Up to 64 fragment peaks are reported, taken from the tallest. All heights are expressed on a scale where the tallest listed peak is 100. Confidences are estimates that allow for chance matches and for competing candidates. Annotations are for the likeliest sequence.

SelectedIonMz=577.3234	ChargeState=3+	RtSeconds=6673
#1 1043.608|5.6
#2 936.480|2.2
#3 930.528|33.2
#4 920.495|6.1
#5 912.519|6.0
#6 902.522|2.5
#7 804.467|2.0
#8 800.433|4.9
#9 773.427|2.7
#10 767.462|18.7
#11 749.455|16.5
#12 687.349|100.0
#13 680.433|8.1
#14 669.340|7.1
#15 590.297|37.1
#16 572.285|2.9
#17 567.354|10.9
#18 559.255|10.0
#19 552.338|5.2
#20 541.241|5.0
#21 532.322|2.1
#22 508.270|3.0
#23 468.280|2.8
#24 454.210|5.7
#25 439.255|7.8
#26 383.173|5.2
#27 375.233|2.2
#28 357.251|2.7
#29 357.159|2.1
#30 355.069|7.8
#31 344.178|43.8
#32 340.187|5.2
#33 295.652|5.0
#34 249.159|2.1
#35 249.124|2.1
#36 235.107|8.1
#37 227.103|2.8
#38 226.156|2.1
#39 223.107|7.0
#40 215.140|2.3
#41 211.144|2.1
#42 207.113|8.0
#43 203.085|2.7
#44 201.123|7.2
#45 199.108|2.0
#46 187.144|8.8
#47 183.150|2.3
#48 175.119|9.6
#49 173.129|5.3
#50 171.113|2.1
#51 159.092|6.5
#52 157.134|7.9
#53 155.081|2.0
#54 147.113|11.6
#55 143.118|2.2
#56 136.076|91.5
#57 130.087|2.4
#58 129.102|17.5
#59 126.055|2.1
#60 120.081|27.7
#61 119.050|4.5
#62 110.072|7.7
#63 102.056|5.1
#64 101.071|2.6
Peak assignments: y1 +K (147.113), y6 (590.297), y6 2+ (295.652), y7 +P (687.349), y7 2+ (344.178), y8 +L (800.433), b2 +KP (226.156), b4 +EL (468.280), b5 +V (567.354), b6 +I (680.433), b7 +S (767.462), b8 +Y (930.528), b9 +L (1043.608), y1-H2O (129.102), y1-NH3 (130.087), y6-H2O (572.285), y7-H2O (669.340), b7-H2O (749.455), b7-H2O 2+ (375.233), b8-H2O (912.519), internal-PG (155.081), internal-IS-CO (173.129), internal-LP-CO (183.150), internal-PE-CO (199.108), internal-IS (201.123), internal-MA (203.085), internal-LP (211.144), internal-PE (227.103), internal-PEL (340.187), internal-PGMA (357.159), internal-PPGM (383.173), internal-PELV (439.255), internal-PPGMA (454.210), internal-PPGMAS (541.241), internal-PELVI (552.338), E immonium (102.056), Y immonium (136.076)
ID: KPELVISYLPPGMASK (0.99)
Precursor error: -0.0 ppm | Matched intensity: 77% | Backbone bonds with an ion: 9 of 15 | Organism: Homo sapiens | Order taken from the database: K1-P2, E3-L4, P11-S15

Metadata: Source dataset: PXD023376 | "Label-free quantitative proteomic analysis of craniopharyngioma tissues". The sample analysed here came from Homo sapiens. Recorded for this sample: material: tumor tissue; clinical group: adamantinomatous craniopharyngioma. The digesting enzyme was trypsin. The spectra come from Q Exactive Plus, and fragmentation was by HCD.